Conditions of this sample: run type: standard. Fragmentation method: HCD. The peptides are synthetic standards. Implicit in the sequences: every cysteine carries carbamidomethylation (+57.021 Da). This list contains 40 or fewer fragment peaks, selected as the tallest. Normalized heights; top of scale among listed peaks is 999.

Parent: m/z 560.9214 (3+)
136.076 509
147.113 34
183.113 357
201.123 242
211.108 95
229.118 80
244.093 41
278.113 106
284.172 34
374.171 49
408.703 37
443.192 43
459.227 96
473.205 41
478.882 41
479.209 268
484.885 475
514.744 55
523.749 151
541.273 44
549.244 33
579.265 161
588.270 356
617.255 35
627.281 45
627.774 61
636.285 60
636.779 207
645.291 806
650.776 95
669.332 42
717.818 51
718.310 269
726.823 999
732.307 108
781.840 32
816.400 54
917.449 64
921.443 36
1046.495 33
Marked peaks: 147.11 (y1 +K) | 284.17 (y2 +H) | 541.27 (y4 +QE) | 669.33 (y5 +Q) | 816.40 (y6 +F) | 408.70 (y6(2+)) | 917.45 (y7 +T) | 459.23 (y7(2+)) | 1046.50 (y8 +E) | 523.75 (y8(2+)) | 588.27 (y9(2+) +E) | 645.29 (y10(2+) +N) | 726.82 (y11(2+) +Y) | 484.89 (y11(3+)) | 229.12 (b2 +EV) | 514.74 (y8-18(2+)) | 579.27 (y9-18(2+)) | 636.29 (y10-18(2+)) | 636.78 (y10-17(2+)) | 717.82 (y11-18(2+)) | 718.31 (y11-17(2+)) | 211.11 (b2-18) | 374.17 (b3-18) | 617.26 (b5-18) | 201.12 (a2) | 244.09 (internal NE) | 278.11 (internal YN) | 136.08 (Imm-Y)
Top hit: EVYNEETFQQEHK (secure)
PTMs: none
Chemical formula: C73H105N19O27
Monoisotopic mass: 1679.7427 Da
Precursor mass error: -0.2 ppm
Precursor neutral mass: 1679.742 Da
Residues the ladder does not order: E1-V2, Q10-E11